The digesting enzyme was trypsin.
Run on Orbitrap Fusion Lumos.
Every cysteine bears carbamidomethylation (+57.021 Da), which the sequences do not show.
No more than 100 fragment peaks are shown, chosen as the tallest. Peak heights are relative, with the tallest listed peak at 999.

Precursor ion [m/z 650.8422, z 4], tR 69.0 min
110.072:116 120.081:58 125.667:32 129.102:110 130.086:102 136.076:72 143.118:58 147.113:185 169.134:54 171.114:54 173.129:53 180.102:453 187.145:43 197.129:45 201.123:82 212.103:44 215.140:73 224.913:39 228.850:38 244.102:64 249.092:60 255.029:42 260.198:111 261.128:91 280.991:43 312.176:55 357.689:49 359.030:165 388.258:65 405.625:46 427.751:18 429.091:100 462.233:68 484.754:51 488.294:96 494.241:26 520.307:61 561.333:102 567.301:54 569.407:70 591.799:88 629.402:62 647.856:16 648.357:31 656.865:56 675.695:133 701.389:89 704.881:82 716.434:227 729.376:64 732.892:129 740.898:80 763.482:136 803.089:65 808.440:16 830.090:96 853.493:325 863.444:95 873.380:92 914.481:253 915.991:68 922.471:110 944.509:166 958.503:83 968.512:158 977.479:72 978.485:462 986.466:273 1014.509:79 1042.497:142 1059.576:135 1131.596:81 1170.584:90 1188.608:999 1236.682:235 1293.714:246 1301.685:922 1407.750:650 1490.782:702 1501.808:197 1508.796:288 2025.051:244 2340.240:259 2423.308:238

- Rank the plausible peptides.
  IM(ox)TTLHGTDITVLGYDHSLQGAIK (99%)

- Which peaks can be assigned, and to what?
  147.113 is y1 +K | 260.198 is y2 +I | 388.258 is y4 +GA | 629.402 is y6 +LQ | 716.434 is y7 +S | 853.493 is y8 +H | 968.512 is y9 +D | 1131.596 is y10 +Y | 1188.608 is y11 +G | 1301.685 is y12 +L | 1501.808 is y14 +TV | 915.991 is y17²⁺ +TDI | 944.509 is y18²⁺ +G | 2025.051 is y19 +H | 675.695 is y19³⁺ | 2340.240 is y22 +TTL | 261.128 is b2 +IM(ox) | 986.466 is b9 | 129.102 is y1-H2O | 130.086 is y1-NH3 | 1170.584 is y11-H2O | 197.129 is b2-CH4SO | 922.471 is b9-CH4SO | 591.799 is b11-H2O²⁺ | 977.479 is b18-H2O²⁺ | 143.118 is int(LG-CO) | 171.114 is int(LG) | 173.129 is int(TV-CO) | 187.145 is int(TL-CO) | 201.123 is int(TV) | 215.140 is int(TL) | 249.092 is int(M(ox)T) | 110.072 is imm(H) | 136.076 is imm(Y)

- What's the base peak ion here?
  What appears at m/z 1188.608 is y11, namely the last 11 residues (GYDHSLQGAIK), charge 1+.

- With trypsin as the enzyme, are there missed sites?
  No.

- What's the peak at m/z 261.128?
  m/z 261.128 represents b2, namely the first 2 residues (IM), charge 1+.

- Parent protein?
  N-acetyl-alpha-D-glucosaminyl L-malate synthase (QU38_13715, A0AA40MHN1), residues 113 to 136 (shared; other genes: 5).